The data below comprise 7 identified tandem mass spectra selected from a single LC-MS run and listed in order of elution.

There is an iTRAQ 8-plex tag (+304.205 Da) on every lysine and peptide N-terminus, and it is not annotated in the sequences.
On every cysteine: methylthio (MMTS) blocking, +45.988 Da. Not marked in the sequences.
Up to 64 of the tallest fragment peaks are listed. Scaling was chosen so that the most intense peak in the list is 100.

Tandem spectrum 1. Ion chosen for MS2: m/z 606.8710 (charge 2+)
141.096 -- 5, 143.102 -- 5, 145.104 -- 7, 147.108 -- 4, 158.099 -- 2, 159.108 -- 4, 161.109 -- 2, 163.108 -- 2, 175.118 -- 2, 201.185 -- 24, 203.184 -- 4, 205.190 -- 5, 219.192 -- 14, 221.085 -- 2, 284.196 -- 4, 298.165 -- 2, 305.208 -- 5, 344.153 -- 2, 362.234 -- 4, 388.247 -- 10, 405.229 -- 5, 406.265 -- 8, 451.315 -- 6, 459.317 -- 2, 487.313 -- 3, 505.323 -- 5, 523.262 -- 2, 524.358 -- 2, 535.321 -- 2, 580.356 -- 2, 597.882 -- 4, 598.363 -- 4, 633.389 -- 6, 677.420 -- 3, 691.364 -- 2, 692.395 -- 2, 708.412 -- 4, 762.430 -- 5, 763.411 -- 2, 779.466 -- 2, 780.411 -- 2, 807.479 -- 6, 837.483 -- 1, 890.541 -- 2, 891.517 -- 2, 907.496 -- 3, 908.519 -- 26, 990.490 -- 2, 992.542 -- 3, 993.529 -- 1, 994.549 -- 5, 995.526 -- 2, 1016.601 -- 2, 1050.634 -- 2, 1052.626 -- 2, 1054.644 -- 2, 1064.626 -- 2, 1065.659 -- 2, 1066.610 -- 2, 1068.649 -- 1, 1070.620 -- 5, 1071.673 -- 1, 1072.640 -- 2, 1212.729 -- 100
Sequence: TVLSVPHR (prob. 90%)
Peak assignments:
- 175.118: y1 +R
- 298.165: y5++
- 708.412: y6 +L
- 807.479: y7 +V
- 406.265: b1 +T
- 505.323: b2 +V
- 487.313: b2-H2O
- 598.363: parent-NH3++
- 1212.729: parent

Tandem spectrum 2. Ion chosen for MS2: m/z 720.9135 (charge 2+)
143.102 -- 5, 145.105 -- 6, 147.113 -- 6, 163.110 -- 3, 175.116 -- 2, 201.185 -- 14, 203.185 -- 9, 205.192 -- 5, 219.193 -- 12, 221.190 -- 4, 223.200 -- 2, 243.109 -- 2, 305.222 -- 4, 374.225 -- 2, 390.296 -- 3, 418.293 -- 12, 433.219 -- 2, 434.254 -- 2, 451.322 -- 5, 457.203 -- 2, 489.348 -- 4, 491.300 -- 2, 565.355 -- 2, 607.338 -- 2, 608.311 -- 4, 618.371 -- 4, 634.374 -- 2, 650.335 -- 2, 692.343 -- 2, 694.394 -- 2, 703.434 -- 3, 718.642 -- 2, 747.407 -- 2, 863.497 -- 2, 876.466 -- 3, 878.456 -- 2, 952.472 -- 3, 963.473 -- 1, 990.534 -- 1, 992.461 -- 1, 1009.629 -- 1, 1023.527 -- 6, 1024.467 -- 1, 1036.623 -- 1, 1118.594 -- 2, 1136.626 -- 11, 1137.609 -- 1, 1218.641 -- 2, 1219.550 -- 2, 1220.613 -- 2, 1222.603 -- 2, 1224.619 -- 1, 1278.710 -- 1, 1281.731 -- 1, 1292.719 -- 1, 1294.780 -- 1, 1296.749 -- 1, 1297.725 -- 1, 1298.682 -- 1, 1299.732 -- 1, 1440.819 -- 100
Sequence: LAEEENK (prob. 90%)
Peak assignments:
- 451.322: y1 +K
- 565.355: y2 +N
- 694.394: y3 +E
- 952.472: y5 +EE
- 1023.527: y6 +A
- 418.293: b1 +L
- 618.371: b3 +AE
- 747.407: b4 +E
- 876.466: b5 +E
- 390.296: a1

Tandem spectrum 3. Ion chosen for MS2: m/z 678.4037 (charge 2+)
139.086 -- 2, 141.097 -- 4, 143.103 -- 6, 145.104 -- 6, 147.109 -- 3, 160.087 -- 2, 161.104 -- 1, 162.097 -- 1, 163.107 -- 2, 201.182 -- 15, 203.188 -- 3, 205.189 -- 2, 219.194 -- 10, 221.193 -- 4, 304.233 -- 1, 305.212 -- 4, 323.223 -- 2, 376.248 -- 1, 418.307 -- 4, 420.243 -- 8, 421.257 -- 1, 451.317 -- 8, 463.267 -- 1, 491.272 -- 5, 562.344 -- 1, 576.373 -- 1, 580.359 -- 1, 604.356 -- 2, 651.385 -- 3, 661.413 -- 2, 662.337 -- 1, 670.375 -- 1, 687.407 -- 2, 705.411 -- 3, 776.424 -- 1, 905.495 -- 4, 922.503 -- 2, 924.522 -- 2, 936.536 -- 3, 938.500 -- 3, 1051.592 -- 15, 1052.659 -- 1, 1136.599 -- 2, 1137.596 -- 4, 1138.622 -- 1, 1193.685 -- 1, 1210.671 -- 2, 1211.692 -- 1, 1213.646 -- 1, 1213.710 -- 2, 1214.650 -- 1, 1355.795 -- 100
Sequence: DALTAEK (prob. 90%)
Peak assignments:
- 451.317: y1 +K
- 580.359: y2 +E
- 420.243: b1 +D
- 491.272: b2 +A
- 604.356: b3 +L
- 705.411: b4 +T
- 905.495: b6 +AE
- 562.344: y2-H2O
- 687.407: b4-H2O
- 576.373: a3
- 1355.795: parent
- 305.212: whole tag

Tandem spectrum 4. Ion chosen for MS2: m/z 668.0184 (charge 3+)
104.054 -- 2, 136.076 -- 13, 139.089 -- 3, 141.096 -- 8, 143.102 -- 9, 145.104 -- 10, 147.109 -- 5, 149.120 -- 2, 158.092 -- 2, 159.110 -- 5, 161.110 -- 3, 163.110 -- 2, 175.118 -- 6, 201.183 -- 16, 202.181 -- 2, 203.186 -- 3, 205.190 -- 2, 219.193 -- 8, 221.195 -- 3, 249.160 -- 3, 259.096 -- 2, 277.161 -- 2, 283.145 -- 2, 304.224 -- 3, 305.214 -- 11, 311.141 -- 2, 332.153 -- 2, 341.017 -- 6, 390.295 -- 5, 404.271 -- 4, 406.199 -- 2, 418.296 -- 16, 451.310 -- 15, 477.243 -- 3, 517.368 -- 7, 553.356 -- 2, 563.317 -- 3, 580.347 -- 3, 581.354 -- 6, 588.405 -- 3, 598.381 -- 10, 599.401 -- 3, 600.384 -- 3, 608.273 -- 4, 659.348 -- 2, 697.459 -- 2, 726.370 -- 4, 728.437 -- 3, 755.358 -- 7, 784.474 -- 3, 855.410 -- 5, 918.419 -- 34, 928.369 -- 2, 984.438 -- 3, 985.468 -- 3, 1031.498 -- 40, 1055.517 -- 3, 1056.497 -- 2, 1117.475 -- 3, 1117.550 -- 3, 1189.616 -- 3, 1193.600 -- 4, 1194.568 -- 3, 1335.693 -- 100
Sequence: SNGYEEAYSVFK (prob. 90%)
Peak assignments:
- 451.310: y1 +K
- 598.381: y2 +F
- 697.459: y3 +V
- 784.474: y4 +S
- 563.317: b3 +SNG
- 726.370: b4 +Y
- 855.410: b5 +E
- 984.438: b6 +E
- 581.354: y2-NH3
- 136.076: immonium Y

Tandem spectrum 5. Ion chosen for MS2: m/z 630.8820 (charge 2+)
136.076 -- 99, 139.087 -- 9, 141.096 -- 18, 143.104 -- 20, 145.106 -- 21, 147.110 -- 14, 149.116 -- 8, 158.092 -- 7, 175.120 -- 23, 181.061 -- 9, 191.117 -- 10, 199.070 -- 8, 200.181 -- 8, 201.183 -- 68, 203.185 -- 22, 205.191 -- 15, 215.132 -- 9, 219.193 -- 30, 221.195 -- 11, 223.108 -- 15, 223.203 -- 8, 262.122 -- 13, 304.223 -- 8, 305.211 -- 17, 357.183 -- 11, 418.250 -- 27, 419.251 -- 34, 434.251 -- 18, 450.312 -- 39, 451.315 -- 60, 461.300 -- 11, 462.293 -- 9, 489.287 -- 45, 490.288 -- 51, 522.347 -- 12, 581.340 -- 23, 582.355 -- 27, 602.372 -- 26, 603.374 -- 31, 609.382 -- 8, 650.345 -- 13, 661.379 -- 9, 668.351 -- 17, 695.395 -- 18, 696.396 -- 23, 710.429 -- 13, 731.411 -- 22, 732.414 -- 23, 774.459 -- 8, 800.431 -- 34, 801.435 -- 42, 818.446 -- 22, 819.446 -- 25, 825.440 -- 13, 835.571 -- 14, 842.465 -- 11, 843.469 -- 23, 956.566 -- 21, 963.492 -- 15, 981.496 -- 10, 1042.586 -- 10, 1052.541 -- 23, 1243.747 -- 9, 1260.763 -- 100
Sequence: LNEILQAR (prob. 90%)
Peak assignments:
- 175.120: y1 +R
- 843.469: y7
- 661.379: b3 +LNE
- 774.459: b4 +I
- 158.092: y1-NH3
- 357.183: y3-NH3
- 1260.763: parent
- 305.211: whole tag

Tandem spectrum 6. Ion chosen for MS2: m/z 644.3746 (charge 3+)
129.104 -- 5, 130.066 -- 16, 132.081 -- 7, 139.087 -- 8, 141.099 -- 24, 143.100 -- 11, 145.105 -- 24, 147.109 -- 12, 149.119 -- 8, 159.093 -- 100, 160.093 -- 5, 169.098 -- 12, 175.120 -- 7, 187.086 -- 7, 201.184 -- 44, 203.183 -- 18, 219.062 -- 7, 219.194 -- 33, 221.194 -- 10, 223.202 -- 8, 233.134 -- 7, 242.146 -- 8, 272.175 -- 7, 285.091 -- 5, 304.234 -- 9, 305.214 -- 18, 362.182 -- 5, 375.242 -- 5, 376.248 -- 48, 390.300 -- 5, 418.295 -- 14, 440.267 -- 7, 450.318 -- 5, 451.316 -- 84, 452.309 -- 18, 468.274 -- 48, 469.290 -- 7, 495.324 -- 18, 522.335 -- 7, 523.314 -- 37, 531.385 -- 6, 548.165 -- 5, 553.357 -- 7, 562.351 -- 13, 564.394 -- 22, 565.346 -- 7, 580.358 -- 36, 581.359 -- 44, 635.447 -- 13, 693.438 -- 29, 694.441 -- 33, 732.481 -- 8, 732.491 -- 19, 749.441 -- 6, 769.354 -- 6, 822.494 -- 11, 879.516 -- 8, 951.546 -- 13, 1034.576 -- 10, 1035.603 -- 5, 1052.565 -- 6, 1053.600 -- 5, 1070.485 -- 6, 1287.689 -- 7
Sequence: YLLQETWLEK (prob. 99%)
Peak assignments:
- 451.316: y1 +K
- 580.358: y2 +E
- 693.438: y3 +L
- 879.516: y4 +W
- 440.267: y4++
- 468.274: b1 +Y
- 581.359: b2 +L
- 694.441: b3 +L
- 822.494: b4 +Q
- 951.546: b5 +E
- 562.351: y2-H2O
- 1034.576: b6-H2O
- 553.357: a2
- 159.093: immonium W

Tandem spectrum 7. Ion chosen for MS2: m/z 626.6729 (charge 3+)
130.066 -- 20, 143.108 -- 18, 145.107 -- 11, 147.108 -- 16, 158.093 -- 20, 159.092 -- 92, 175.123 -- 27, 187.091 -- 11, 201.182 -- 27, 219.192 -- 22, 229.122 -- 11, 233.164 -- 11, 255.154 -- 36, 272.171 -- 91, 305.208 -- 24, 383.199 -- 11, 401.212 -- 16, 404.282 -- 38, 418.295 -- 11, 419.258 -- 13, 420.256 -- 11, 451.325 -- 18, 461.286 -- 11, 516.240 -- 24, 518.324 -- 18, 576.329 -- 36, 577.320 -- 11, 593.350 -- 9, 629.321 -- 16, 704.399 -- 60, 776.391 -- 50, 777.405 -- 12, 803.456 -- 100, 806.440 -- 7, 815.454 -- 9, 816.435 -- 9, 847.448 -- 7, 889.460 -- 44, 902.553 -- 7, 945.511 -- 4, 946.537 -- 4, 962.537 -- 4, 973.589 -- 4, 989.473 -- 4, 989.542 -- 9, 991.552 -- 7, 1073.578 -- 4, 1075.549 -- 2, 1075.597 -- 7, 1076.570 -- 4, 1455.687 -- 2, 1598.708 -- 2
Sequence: VGDQVWLFIDEPR (prob. 99%)
Peak assignments:
- 272.171: y2 +PR
- 401.212: y3 +E
- 516.240: y4 +D
- 629.321: y5 +I
- 776.391: y6 +F
- 1075.549: y8 +WL
- 404.282: b1 +V
- 576.329: b3 +GD
- 803.456: b5 +QV
- 989.542: b6 +W
- 158.093: y1-NH3
- 383.199: y3-H2O
- 159.092: immonium W

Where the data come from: The sample was prepared from Homo sapiens. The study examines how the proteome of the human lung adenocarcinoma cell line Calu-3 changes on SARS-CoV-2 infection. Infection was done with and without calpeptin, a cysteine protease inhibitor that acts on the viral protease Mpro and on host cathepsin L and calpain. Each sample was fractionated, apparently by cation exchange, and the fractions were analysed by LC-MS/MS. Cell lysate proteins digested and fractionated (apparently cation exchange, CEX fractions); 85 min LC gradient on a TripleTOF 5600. Recorded for this sample: strain: Calu-3; material: cells. Digestion: trypsin. Measured on TripleTOF 5600.